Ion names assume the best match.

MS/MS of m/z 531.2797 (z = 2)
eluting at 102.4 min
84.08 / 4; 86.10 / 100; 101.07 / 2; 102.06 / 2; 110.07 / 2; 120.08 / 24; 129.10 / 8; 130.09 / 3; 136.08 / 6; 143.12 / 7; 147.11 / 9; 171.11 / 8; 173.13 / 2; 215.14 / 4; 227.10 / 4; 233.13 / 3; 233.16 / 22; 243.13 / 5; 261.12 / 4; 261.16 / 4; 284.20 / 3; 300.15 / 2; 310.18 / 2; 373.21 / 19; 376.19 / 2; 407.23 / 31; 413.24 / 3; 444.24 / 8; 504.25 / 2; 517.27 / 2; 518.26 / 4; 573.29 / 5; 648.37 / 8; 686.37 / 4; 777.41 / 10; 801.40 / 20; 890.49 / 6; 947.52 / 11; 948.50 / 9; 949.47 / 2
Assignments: 147.11 = y1 | 373.21 = y3 | 444.24 = y4 | 573.29 = y5 | 686.37 = y6 | 801.40 = y7 | 261.16 = b2 | 376.19 = b3 | 129.10 = y1-H2O | 130.09 = y1-NH3 | 233.16 = a2 | 215.14 = internal-LE-CO | 227.10 = internal-PE | 243.13 = internal-LE | 84.08 = immonium K-NH3 | 86.10 = immonium L/I | 102.06 = immonium E | 120.08 = immonium F
Best candidate: LFDLEAPEK
Certainty: 0.99
PTMs: none
Molecular formula: C49H76N10O16
Calculated mass: 1060.5441 Da
Error: +0.7 ppm
Backbone bonds with an ion: 6 of 8
Protein: Axial budding pattern protein 2 (AXL2, P38928)
Location: 694-702
Order taken from the database: L1-F2, P7-E8
Probable co-eluting peptide: LGLELQPYK (2+), giving 171.11 = b2 | 284.20 = b3 | 310.18 = y2 | 407.23 = y3 | 413.24 = b4 | 648.37 = y5 | 777.41 = y6 | 890.49 = y7 | 947.52 = y8

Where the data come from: Species of origin: Saccharomyces cerevisiae. The sample: material: whole cell lysate, affinity pulldown eluate; medium: YPD; time: mid-exponential phase. Proteolytic enzyme: trypsin. Tandem mass spectra were obtained on Q Exactive.